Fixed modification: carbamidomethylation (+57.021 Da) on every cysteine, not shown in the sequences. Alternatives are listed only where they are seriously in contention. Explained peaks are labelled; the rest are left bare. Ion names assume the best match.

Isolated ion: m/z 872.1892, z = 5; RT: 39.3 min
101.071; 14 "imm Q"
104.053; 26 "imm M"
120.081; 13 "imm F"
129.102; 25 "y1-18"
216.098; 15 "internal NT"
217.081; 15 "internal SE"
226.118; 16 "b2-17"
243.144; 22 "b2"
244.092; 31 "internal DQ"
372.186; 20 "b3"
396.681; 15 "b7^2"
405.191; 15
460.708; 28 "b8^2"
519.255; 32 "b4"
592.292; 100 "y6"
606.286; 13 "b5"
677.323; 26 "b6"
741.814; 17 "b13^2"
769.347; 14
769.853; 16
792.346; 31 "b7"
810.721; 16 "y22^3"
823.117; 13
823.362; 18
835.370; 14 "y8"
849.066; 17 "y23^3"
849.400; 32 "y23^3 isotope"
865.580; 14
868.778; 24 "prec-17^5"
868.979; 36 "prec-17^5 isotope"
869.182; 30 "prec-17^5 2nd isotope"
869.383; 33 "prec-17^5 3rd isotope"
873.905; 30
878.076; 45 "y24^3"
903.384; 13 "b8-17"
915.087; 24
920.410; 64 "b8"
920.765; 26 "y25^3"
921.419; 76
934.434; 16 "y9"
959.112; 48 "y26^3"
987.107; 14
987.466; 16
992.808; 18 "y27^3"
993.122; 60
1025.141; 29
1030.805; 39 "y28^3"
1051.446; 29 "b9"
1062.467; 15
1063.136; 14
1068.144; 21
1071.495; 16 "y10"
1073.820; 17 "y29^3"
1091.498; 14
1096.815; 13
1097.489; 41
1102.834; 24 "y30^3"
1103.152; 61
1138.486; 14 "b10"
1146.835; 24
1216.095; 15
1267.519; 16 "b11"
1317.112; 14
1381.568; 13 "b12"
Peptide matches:
1. NKEFSADQMSENTDQSDAAELNHKEEHSLHVQDPSSSSK (very high, 99%)
PTMs: none
Molecular formula: C177H274N54O73S
Theoretical neutral mass: 4355.9109 Da
Mass error: -0.3 ppm
Explained intensity: 65%
Backbone bonds with an ion: 20 of 38
Organism: Homo sapiens
Precursor neutral mass: 4355.910 Da

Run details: Sample origin: Homo sapiens. Cleaved with trypsin. Frag. method: HCD.